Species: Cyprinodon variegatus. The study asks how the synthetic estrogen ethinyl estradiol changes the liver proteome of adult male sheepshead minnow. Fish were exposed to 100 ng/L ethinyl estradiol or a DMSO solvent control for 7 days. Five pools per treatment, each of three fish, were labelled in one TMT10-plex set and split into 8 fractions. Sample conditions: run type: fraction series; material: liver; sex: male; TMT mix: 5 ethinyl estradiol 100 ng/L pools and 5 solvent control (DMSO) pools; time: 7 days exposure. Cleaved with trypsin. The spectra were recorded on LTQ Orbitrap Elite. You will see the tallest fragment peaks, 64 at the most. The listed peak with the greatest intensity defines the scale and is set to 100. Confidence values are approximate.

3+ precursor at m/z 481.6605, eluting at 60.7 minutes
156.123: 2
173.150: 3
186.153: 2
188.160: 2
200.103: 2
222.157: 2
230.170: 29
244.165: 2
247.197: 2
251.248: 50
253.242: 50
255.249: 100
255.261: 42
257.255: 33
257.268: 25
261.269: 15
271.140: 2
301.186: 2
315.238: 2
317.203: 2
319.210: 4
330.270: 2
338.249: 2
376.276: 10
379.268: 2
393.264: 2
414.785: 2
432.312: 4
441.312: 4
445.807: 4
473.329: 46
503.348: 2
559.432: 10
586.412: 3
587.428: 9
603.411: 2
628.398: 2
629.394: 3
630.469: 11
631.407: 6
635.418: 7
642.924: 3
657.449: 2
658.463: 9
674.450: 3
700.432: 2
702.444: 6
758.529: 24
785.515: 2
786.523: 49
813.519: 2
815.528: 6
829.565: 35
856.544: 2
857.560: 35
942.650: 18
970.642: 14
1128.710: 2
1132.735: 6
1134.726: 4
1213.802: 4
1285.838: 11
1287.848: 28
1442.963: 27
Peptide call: [TMT6plex]-K[TMT6plex]AQALPK[TMT6plex], 99%
Calculated monoisotopic mass: 1441.9589 Da
Precursor error: +0.5 ppm
Matched intensity: 42%
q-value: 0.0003
What each peak is:
ion	m/z
whole tag	230.170
int. AQA	271.140
y1	376.276
y2	473.329
a1	559.432
y3	586.412
b1	587.428
a2	630.469
y4	657.449
b2	658.463
a3	758.529
y5	785.515
b3	786.523
a4	829.565
y6	856.544
b4	857.560
a5	942.650
b5	970.642
parent	1442.963